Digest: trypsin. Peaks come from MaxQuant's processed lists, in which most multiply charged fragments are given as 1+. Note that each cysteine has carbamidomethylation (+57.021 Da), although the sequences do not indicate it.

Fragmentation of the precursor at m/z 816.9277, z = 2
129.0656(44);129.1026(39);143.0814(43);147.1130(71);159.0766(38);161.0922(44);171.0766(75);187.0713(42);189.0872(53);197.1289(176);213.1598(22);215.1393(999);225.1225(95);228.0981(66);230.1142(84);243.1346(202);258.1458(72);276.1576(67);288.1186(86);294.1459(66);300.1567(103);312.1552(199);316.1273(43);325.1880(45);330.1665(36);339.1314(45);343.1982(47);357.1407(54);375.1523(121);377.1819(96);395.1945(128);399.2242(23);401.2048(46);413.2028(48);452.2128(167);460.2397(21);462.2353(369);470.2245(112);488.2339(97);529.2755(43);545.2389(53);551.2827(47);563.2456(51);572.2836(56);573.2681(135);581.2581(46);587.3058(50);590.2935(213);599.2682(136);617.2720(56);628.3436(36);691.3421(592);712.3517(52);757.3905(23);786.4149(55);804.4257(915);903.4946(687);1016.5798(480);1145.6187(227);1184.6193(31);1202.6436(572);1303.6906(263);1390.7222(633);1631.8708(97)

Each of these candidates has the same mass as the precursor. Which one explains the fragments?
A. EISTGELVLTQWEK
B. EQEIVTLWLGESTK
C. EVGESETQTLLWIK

Candidate A.

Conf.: confident
Annotation: a2 at 215.1393 | y6 at 804.4257 | y7 at 903.4946 | y12 at 1390.7222 | y5 at 691.3421 | y10 at 1202.6436 | y8 at 1016.5798 | y3 at 462.2353 | y11 at 1303.6906 | y9 at 1145.6187 | y4 at 590.2935 | b2 at 243.1346 | b3-H2O at 312.1552 | b6-H2O at 599.2682 | y4-NH3 at 573.2681 | int. STGE at 375.1523 | b5-H2O at 470.2245 | int. GEL at 300.1567 | b5 at 488.2339 | b2-H2O at 225.1225 | int. TGE at 288.1186 | int. TQ at 230.1142 | int. ST-H2O at 171.0766 | y2-H2O at 258.1458 | y1 at 147.1130 | y2 at 276.1576 | y4-H2O at 572.2836 | y6-H2O at 786.4149 | int. TQWE at 545.2389 | int. ST at 189.0872 | b7-H2O at 712.3517 | b4-H2O at 413.2028 | int. LTQ at 343.1982 | int. TGEL at 401.2048 | int. LTQ-H2O at 325.1880 | int. ST-CO at 161.0922 | int. WE at 316.1273 | int. LTQW at 529.2755 | int. GE at 187.0713 | y1-H2O at 129.1026 | int. TG at 159.0766 | b3 at 330.1665 | int. GELV at 399.2242 | int. LV at 213.1598 | a5 at 460.2397